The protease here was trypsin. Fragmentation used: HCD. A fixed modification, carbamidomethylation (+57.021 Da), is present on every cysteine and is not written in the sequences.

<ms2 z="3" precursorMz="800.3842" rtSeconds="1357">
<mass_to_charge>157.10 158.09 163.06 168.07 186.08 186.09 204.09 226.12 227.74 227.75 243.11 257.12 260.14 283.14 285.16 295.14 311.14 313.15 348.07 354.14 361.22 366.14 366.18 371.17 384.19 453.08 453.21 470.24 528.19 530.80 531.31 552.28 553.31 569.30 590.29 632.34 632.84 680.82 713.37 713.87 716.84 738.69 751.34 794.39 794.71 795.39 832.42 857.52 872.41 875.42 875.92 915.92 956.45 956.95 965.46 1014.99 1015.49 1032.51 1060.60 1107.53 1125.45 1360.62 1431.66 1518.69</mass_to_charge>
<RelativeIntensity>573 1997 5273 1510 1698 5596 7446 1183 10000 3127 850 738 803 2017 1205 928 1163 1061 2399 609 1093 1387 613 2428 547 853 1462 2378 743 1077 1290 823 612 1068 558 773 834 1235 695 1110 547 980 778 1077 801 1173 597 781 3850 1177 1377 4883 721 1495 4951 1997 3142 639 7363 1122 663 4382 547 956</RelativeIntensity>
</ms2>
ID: NAGQVVSPQSAPACAENKNDVSR [0.99]
Monoisotopic mass: 2398.1295 Da
Precursor error: +0.5 ppm
Matched intensity: 49%
Bond coverage: 13 of 22
Observed mass: 2398.131 Da
Stretches of unproven order: N1-A2, P8-Q9, P12-C14, A15-E16, N17-K18, N19-D20, V21-R23
Peaks accounted for:
m/z 158.09: a2
m/z 186.09: b2
m/z 226.12: int PQ
m/z 243.11: b3
m/z 257.12: int AGQ
m/z 285.16: int GQV
m/z 295.14: int SPQ-18
m/z 313.15: int SPQ
m/z 354.14: b4-17
m/z 361.22: y3
m/z 371.17: b4
m/z 384.19: int PQSA
m/z 453.21: b5-17
m/z 470.24: b5
m/z 552.28: b6-17
m/z 569.30: b6
m/z 590.29: y5
m/z 680.82: y12^2+
m/z 738.69: y21^3+
m/z 751.34: y14-17^2+
m/z 794.71: parent-17^3+
m/z 832.42: y7
m/z 872.41: y16^2+
m/z 915.92: y17^2+
m/z 956.45: y18-18^2+
m/z 956.95: y18-17^2+
m/z 965.46: y18^2+
m/z 1014.99: y19^2+
m/z 1015.49: y19^2+ isotope
m/z 1032.51: y9
m/z 1107.53: y21^2+
m/z 1360.62: y12
m/z 1431.66: y13
m/z 1518.69: y14